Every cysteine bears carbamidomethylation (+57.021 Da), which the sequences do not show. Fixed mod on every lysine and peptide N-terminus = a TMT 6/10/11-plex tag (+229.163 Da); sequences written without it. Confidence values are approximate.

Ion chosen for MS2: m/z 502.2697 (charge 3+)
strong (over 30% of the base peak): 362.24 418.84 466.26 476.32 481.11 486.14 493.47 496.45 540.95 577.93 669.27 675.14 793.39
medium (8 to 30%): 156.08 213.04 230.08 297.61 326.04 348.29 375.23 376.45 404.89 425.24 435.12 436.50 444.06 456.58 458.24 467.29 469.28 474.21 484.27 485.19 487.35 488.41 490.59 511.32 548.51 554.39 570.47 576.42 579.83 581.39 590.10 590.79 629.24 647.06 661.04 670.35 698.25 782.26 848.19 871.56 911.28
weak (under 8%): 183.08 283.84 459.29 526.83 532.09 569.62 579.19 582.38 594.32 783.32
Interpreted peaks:
y1	156.08
y2	213.04
y3	326.04
y4	425.24
y5	554.39
y6	669.27
y7	782.26
y8	911.28
y8++	456.58
b2	466.26
b3	594.32
b3++	297.61
b4++	362.24
b5++	418.84
b6++	476.32
b7++	540.95
b8++	590.79
b9++	647.06
b10++	675.14
b8-H2O++	581.39
precursor-H2O+++	496.45
b2 isotope	467.29
y6 isotope	670.35
y7 isotope	783.32
Top candidate: VHQEIDEVIGH [high]
Modifications: only the fixed ones; Error: -0.8 ppm; Matched intensity: 50%; Bond coverage: 9 of 10; Precursor neutral mass: 1503.787 Da; Order not fixed by the main ion series: V1-H2

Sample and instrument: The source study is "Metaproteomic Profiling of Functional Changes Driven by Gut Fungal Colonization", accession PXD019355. Sample organism: Mus musculus. Jejunal tissue lysed by bead-beating, trypsin digested, TMT 6-plex labelled, C18 nanoLC 120 min gradient, Orbitrap Fusion Lumos with MS2 and MS3 (SPS) acquisition. Experimental condition: material: jejunal tissue. The protease here was trypsin. Fragmentation was carried out by CID, with Orbitrap Fusion Lumos as the instrument. The fragment scans are low resolution (about ±0.5 m/z).